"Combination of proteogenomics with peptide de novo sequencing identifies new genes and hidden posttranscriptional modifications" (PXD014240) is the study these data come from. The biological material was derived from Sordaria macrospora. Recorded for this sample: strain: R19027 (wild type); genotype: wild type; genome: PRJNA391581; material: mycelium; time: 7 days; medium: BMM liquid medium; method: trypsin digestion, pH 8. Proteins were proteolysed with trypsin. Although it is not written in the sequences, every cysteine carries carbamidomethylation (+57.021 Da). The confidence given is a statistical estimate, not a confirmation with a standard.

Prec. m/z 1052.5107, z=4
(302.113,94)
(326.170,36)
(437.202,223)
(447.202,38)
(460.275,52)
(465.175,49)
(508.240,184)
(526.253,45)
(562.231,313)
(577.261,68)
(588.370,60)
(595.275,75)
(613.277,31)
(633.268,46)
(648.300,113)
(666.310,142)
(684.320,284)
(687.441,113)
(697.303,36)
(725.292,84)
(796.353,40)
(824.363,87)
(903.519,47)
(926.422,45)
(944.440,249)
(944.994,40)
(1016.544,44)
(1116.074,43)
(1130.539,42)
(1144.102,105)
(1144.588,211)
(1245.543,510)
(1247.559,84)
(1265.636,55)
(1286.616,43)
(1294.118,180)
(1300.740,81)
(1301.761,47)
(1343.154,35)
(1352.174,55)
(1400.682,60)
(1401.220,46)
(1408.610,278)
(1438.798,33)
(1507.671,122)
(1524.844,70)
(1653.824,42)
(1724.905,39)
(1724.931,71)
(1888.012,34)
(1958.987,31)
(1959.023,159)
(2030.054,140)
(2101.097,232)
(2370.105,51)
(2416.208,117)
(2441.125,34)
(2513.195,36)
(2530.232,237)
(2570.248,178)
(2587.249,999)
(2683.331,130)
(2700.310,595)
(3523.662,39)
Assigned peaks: int WD at 302.113; int PLD at 326.170; b4-18 at 437.202; int PYW at 447.202; y4 at 460.275; int YWD at 465.175; b5-18 at 508.240; b5 at 526.253; int PYWD at 562.231; y5 at 588.370; b6-18 at 595.275; b6 at 613.277; b7-18 at 666.310; b7 at 684.320; y6 at 687.441; int PYWDY at 725.292; int PYWDYV at 824.363; y8 at 903.519; b9-18 at 926.422; b9 at 944.440; y22^2 at 1144.102; b11 at 1245.543; y24^2 at 1265.636; y25^2 at 1294.118; y12 at 1300.740; b12 at 1408.610; b13 at 1507.671; y14 at 1524.844; y16 at 1724.905; y17 at 1888.012; y18 at 1959.023; y19 at 2030.054; y20 at 2101.097; y23 at 2416.208; y24-17 at 2513.195; y24 at 2530.232; y25-17 at 2570.248; y25 at 2587.249; y26-17 at 2683.331; y26 at 2700.310; y32 at 3523.662
Call: EPLDASAPYWDYVIGNEGEAAAYAESHGLNITDVKEIAK
How sure: 0.99
Modified residues: none
Theoretical neutral mass: 4206.0069 Da
Intensity explained: 83%
Bond coverage: 22 of 38
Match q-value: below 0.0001
From protein: adenosine kinase (SMACR_08849, A0A8S8ZX77)
Residues: 314-352
Organism: Sordaria macrospora
Neutral mass: 4206.014 Da